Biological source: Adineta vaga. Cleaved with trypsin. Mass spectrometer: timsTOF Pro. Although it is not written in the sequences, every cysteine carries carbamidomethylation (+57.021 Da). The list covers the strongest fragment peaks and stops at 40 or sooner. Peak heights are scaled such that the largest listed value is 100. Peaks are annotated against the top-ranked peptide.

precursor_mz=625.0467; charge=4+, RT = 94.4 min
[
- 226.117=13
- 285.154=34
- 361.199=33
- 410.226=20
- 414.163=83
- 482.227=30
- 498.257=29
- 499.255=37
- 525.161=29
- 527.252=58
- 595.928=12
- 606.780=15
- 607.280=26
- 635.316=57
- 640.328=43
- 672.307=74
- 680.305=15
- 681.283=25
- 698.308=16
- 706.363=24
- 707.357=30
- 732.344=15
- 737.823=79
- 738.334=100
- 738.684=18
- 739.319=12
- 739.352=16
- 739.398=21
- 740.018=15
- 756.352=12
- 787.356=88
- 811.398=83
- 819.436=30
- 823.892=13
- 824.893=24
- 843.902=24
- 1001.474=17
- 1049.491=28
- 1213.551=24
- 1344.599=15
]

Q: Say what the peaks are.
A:
y2 +WR	361.199
y3 +H	498.257
y4 +H	635.316
y5 +A	706.363
y6 +L	819.436
y6^2+	410.226
y8 +DD	1049.491
y9^2+ +Y	606.780
y10^2+ +M	672.307
y11^2+ +M	737.823
y12^2+ +V	787.356
y13^2+ +I	843.902
y18^3+	738.334
b3 +NGI	285.154
b7	698.308
b8 +I	811.398
b7-H2O	680.305
b7-NH3	681.283
int. PDSN	414.163
int. PDSNII	640.328

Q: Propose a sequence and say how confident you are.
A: NGIPDSNIIVMMYDDLAHHWR
Estimated probability: 99%
Lower-ranked matches: nothing close

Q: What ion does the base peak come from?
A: It is y18^3+ at m/z 738.334: the last 18 residues (PDSNIIVMMYDDLAHHWR), charge 3+.